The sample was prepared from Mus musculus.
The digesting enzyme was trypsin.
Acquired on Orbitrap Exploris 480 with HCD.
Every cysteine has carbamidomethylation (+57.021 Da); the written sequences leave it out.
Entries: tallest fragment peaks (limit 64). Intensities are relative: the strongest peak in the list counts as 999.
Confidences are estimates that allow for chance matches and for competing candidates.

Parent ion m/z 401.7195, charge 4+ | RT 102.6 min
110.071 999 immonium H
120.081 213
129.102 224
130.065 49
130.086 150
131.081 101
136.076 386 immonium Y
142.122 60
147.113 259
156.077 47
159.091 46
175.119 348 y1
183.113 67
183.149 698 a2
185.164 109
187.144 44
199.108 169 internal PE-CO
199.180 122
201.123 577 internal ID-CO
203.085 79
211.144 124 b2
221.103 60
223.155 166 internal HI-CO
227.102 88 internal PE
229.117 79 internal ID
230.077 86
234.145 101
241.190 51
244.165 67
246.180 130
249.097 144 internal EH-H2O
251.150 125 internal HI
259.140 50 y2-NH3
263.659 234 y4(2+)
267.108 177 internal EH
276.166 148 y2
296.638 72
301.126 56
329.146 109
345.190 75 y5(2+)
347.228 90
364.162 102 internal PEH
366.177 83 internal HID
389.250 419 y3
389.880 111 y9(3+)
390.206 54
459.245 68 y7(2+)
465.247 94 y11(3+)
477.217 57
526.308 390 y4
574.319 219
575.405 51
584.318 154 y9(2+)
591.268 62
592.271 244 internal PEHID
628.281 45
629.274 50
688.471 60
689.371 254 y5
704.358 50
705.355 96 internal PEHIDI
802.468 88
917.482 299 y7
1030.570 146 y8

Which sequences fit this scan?
PIPEHIDIYHLTR 0.99

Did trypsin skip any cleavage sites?
None present.